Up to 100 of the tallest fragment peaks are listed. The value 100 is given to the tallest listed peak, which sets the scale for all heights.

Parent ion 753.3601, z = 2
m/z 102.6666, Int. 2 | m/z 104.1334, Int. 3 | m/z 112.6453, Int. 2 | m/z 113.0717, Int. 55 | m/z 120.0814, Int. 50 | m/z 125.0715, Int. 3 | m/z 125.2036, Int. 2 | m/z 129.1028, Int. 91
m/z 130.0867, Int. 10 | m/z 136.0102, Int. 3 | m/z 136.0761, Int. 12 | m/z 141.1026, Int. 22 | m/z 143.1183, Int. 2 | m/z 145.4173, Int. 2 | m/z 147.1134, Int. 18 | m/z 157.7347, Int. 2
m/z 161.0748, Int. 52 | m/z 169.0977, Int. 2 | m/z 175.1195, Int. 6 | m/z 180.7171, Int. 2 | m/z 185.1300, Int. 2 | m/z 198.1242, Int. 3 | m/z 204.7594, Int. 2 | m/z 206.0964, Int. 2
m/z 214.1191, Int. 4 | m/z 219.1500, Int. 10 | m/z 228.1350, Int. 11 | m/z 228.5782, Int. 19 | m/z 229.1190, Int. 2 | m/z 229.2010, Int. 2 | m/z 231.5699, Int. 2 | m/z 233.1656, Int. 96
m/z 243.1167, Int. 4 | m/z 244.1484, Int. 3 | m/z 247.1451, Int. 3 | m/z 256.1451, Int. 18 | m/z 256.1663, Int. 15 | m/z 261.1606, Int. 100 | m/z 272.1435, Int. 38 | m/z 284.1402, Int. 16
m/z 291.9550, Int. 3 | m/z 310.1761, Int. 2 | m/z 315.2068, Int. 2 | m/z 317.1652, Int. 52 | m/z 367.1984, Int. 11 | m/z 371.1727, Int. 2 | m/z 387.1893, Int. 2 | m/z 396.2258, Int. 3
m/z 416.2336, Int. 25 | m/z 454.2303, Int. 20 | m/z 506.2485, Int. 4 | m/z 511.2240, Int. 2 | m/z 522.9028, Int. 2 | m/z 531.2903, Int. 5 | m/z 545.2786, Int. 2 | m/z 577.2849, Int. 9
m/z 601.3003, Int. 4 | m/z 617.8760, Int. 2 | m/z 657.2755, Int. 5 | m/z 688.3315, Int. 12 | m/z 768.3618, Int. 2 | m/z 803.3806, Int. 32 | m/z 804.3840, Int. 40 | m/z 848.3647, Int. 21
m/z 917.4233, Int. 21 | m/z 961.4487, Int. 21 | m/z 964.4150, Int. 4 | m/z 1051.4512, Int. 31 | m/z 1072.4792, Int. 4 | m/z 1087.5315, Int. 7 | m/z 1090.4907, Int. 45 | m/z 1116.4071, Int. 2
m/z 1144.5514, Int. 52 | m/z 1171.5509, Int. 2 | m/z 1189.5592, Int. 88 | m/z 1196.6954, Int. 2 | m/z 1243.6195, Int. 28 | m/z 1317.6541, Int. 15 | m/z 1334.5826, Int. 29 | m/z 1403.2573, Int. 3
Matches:
1. M(+57.02)KVELC(+57.02)SFSGYK (0.55)
2. (+57.02)-MKVELC(+57.02)SFSGYK (0.20)
3. MK(+57.02)VELC(+57.02)SFSGYK (0.10)
From protein: Large ribosomal subunit protein eL24 (Rpl24, Q8BP67)
Residues: 1-12
Measured neutral mass: 1504.706 Da
Annotated peaks under the best match:
| m/z | ion |
|---|---|
| 129.1028 | y1-H2O |
| 1189.5592 | y10 |
| 161.0748 | a1 |
| 317.1652 | b2 |
| 120.0814 | F immonium |
| 1090.4907 | y9 |
| 416.2336 | b3 |
| 848.3647 | y7 |
| 961.4487 | y8 |
| 454.2303 | y4 |
| 147.1134 | y1 |
| 1317.6541 | y11 |
| 688.3315 | y6 |
| 136.0761 | Y immonium |
| 367.1984 | y3 |
| 130.0867 | y1-NH3 |
| 601.3003 | y5 |
| 1072.4792 | y9-H2O |
| 1171.5509 | y10-H2O |
| 545.2786 | b4 |
| 310.1761 | y2 |

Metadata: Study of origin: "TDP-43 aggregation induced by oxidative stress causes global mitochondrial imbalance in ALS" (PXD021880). Species of origin: Mus musculus. Tryptic digests of cells analysed on EASY-nLC 1000 coupled to Q Exactive HF, positive nanoESI, data-dependent top-20 HCD, MS1 120000 resolution, m/z 300-1800; searched with MaxQuant/Andromeda. Proteolysis was carried out with trypsin. Mass spectrometer: Q Exactive HF. Note that fragments of known charge are reported as if singly charged.